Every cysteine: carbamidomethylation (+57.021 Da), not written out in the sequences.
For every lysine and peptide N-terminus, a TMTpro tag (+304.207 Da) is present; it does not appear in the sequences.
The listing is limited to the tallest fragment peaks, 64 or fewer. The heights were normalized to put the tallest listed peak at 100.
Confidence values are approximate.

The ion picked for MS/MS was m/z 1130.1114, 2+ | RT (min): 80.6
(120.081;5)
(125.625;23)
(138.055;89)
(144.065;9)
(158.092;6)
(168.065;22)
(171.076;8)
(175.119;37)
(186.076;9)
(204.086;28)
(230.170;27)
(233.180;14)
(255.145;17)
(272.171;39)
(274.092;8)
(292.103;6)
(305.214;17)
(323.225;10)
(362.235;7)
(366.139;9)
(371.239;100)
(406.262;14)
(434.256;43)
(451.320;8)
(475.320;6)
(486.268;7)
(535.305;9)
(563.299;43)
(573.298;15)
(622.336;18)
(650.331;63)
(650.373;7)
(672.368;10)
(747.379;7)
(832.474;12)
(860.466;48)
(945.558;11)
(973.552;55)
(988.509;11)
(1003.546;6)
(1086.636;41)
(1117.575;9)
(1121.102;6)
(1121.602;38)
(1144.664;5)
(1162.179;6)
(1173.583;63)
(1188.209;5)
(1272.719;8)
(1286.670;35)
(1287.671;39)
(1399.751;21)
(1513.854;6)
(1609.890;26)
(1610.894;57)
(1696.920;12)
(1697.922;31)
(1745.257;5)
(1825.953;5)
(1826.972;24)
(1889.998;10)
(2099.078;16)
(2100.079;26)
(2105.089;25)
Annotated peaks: y1 175.119 | y2 272.171 | y3 371.239 | y4 486.268 | y5 573.298 | y6 672.368 | y9 988.509 | y11 1173.583 | y12 1286.670 | y15 1609.890 | y16 1696.920 | y17 1825.953 | b1 434.256 | b2 563.299 | b3 650.331 | b4 747.379 | b5 860.466 | b6 973.552 | b7 1086.636 | y1-NH3 158.092 | y2-NH3 255.145 | a1 406.262 | a2 535.305 | a3 622.336 | a5 832.474 | a6 945.558 | parent-H2O++ 1121.102 | parent-NH3++ 1121.602 | tag ion 305.214 | y12 iso1 1287.671
Call: EESPLLIGQQSTVSDVPR
Probability correct: 99%
Modifications: only the fixed ones
Formula: C91[13C]7H164N24[15N]2O34
Calculated mass: 2258.2079 Da
Intensity explained: 60%
Cleavages seen: 14 of 17
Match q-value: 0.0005
Species: Homo sapiens
Observed mass: 2258.208 Da
Order not shown by the fragments: G8-Q9, Q10-T12

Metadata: Sample organism: Homo sapiens. Enzyme: trypsin. Which instrument and fragmentation? Orbitrap Exploris 480 and HCD.